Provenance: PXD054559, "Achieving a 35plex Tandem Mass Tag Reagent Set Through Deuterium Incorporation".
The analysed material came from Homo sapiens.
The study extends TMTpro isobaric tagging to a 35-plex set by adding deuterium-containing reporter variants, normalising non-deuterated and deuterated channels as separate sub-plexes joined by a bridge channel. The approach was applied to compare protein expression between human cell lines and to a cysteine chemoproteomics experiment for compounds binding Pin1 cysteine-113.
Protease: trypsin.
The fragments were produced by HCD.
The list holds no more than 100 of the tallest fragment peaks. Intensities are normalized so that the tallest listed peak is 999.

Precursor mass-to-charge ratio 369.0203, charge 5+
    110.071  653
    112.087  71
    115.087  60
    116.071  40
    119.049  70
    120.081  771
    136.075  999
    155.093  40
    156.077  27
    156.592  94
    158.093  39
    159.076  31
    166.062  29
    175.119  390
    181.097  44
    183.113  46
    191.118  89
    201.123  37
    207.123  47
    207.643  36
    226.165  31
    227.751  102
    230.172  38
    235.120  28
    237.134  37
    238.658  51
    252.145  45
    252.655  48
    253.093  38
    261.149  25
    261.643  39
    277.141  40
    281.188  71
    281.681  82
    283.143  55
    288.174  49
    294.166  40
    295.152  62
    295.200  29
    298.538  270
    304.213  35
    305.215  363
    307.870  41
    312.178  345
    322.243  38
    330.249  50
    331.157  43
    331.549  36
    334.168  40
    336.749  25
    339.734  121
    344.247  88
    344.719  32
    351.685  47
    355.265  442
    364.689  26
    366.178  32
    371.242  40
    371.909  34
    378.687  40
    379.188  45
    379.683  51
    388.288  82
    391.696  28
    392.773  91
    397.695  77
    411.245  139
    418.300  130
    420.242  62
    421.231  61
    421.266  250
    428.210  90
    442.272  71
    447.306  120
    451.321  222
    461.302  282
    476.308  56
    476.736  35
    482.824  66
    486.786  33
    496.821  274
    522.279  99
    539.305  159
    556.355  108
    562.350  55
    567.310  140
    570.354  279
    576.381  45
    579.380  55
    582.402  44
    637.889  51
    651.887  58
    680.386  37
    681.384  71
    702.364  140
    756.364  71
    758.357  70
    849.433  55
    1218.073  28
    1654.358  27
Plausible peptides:
1. (tmtpro)-LLRPHAFYQVHR 99%
Modifications: a TMTpro tag on the N-terminus
Molecular formula: C80[13C]7H134N24[15N]2O18
Calculated mass: 1840.0545 Da
Precursor error: +5.8 ppm
Intensity explained: 56%
Source protein: Nuclear factor of activated T-cells, cytoplasmic 1 (NFATC1, O95644)
Residues: 485-496
Neutral mass: 1840.065 Da
Stretches of unproven order: L2-R3
Annotated peaks:
110.071	immonium H
112.087	immonium R-NH3
120.081	immonium F
136.075	immonium Y
156.592	y2++
158.093	y1-NH3
175.119	y1
207.123	int PH-CO
235.120	int PH
237.134	int VH
261.643	y4-NH3++
294.166	y2-H2O
295.152	y2-NH3
305.215	tag ion
307.870	b5+++
312.178	y2
331.549	b6+++
344.247	b3++
351.685	y5++
392.773	b4++
411.245	y3
418.300	b1
461.302	b5++
496.821	b6++
522.279	y4-NH3
539.305	y4
570.354	b7++
651.887	b8++
702.364	y5
849.433	y6